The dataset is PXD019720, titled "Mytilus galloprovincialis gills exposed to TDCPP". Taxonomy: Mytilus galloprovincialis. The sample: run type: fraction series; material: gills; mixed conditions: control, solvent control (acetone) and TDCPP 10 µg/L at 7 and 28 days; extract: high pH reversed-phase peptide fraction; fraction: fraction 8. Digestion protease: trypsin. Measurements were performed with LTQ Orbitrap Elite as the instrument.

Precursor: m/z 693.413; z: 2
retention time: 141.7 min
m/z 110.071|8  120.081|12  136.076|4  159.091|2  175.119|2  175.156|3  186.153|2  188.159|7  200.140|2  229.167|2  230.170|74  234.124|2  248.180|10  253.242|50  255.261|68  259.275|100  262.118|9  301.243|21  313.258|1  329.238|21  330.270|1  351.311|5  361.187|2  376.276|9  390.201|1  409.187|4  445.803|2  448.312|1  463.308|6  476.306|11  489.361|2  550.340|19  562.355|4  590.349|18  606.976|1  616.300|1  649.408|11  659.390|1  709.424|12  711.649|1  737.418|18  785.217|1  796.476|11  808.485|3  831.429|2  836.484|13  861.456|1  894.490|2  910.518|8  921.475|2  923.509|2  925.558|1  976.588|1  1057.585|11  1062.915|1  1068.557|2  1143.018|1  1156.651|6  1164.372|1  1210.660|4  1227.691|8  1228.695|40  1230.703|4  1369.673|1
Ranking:
  (+229.16)-VFNFVSSK(+229.16) [0.99]
Molecular formula: C60[13C]8H106N12[15N]2O16 | Calculated mass: 1384.8120 Da | Organism: Mytilus galloprovincialis | Neutral mass: 1384.811 Da
Marked peaks: 230.170 -> cleaved tag; 329.238 -> b1+; 301.243 -> a1+; 550.340 -> y3+; 590.349 -> b3+; 737.418 -> b4+; 836.484 -> b5+; 120.081 -> immonium F; 709.424 -> a4+; 476.306 -> b2+; 649.408 -> y4+; 796.476 -> y5+; 1057.585 -> y7+; 376.276 -> y1+; 910.518 -> y6+; 463.308 -> y2+; 562.355 -> a3+; 409.187 -> FNF internal; 361.187 -> NFV internal; 448.312 -> a2+